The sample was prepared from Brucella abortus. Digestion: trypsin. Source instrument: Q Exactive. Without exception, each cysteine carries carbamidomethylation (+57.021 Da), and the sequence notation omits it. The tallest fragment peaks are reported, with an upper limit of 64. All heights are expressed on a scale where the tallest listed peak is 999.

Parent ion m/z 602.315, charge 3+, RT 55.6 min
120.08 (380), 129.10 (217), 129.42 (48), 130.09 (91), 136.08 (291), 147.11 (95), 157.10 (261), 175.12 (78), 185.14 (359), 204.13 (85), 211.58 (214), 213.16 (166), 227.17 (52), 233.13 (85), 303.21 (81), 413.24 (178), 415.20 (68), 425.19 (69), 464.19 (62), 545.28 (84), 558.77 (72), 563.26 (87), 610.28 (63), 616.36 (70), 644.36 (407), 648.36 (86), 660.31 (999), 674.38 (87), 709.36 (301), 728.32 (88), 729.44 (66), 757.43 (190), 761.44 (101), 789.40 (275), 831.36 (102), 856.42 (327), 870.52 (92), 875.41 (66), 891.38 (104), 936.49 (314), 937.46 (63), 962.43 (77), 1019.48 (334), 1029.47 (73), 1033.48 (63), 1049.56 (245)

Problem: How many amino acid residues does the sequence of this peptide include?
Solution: Residue count: 16.

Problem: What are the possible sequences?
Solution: IVEAIVFASSQPVCER - near certain, 99%

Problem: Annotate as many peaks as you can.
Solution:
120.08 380 immonium F
129.10 217 ?
129.42 48 ?
130.09 91 ?
136.08 291 ?
147.11 95 ?
157.10 261 ?
175.12 78 y1
185.14 359 ?
204.13 85 ?
211.58 214 ?
213.16 166 b2
227.17 52 ?
233.13 85 ?
303.21 81 ?
413.24 178 b4
415.20 68 ?
425.19 69 ?
464.19 62 y3
545.28 84 ?
558.77 72 ?
563.26 87 y4
610.28 63 ?
616.36 70 ?
644.36 407 ?
648.36 86 ?
660.31 999 y5
674.38 87 ?
709.36 301 ?
728.32 88 ?
729.44 66 ?
757.43 190 ?
761.44 101 ?
789.40 275 ?
831.36 102 ?
856.42 327 ?
870.52 92 ?
875.41 66 y7
891.38 104 ?
936.49 314 ?
937.46 63 ?
962.43 77 y8
1019.48 334 ?
1029.47 73 ?
1033.48 63 y9
1049.56 245 ?

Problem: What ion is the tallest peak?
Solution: The signal at m/z 660.31 is annotated y5: the last 5 residues (PVCER), charge 1+.

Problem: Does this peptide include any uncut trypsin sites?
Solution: Missed cleavages: none.

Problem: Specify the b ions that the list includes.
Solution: b2 and b4.

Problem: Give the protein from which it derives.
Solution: Segregation and condensation protein B (BruAb1_0893, Q57DM6), residues 35 to 50.